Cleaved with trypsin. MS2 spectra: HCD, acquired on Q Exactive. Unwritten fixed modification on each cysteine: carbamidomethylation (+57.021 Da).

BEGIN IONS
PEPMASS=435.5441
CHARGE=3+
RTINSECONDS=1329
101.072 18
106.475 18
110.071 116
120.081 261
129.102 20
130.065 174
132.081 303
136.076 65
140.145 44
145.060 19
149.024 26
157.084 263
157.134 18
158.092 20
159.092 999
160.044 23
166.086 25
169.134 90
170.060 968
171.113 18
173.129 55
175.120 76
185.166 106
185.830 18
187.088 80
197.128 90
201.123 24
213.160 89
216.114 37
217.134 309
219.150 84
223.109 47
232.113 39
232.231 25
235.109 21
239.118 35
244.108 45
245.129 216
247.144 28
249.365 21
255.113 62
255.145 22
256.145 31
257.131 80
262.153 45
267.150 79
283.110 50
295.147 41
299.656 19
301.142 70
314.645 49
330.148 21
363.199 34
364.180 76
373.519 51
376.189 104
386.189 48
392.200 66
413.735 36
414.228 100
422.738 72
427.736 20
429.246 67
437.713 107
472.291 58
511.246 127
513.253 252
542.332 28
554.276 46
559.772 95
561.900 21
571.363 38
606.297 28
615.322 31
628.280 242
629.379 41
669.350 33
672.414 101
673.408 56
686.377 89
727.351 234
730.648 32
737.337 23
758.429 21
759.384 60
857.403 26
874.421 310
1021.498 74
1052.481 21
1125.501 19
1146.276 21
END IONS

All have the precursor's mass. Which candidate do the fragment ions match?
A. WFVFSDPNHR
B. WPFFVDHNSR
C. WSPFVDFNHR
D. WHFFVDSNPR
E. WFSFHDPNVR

The peptide is WPFFVDHNSR (B). Matching the b and y ions to the spectrum gives 2 for A, 14 for B, 2 for C, 2 for D and 2 for E.

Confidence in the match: very high
What each peak is: 110.071 [H immonium] | 120.081 [F immonium] | 158.092 [y1-NH3] | 159.092 [W immonium] | 175.120 [y1] | 219.150 [int FV-CO] | 245.129 [y2-NH3] | 247.144 [int FV] | 256.145 [a2] | 257.131 [y4++] | 262.153 [y2] | 267.150 [int FF-CO] | 295.147 [int FF] | 314.645 [y5++] | 364.180 [y6++] | 373.519 [y9+++] | 376.189 [y3] | 392.200 [int PFF] | 437.713 [y7++] | 511.246 [y8++] | 513.253 [y4] | 559.772 [y9++] | 606.297 [int PFFVD] | 628.280 [y5] | 727.351 [y6] | 857.403 [y7-NH3] | 874.421 [y7] | 1021.498 [y8]